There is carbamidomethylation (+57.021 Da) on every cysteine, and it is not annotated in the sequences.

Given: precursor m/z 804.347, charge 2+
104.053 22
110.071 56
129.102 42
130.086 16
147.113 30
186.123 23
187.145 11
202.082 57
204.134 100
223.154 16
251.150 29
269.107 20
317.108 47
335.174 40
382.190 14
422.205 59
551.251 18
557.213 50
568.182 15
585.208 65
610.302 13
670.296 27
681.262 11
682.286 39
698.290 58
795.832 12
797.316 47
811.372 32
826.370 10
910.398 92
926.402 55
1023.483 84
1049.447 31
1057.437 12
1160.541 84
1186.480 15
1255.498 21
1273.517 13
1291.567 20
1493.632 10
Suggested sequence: NSDMHLLDMESMGK
Reliability: 0.99
Lower-ranked matches: none close
Share of listed intensity explained: 94% | Bonds covered: 13 of 13 | Precursor neutral mass: 1606.679 Da | Residues the ladder does not order: none
Labelled peaks: 104.053 (immonium M); 110.071 (immonium H); 129.102 (y1-H2O); 130.086 (y1-NH3); 147.113 (y1); 186.123 (y2-H2O); 202.082 (b2); 204.134 (y2); 223.154 (internal-HL-CO); 251.150 (internal-HL); 269.107 (internal-MH); 317.108 (b3); 335.174 (y3); 382.190 (internal-MHL); 422.205 (y4); 551.251 (y5); 557.213 (a5); 568.182 (b5-NH3); 585.208 (b5); 670.296 (a6); 681.262 (b6-NH3); 682.286 (y6); 698.290 (b6); 795.832 (prec-NH3²⁺); 797.316 (y7); 811.372 (b7); 910.398 (y8); 926.402 (b8); 1023.483 (y9); 1057.437 (b9); 1160.541 (y10); 1186.480 (b10); 1255.498 (b11-H2O); 1273.517 (b11); 1493.632 (y13)

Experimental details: Sample details: material: cells. Digestion of the proteins employed trypsin. Instrument for these spectra: Orbitrap Fusion Lumos.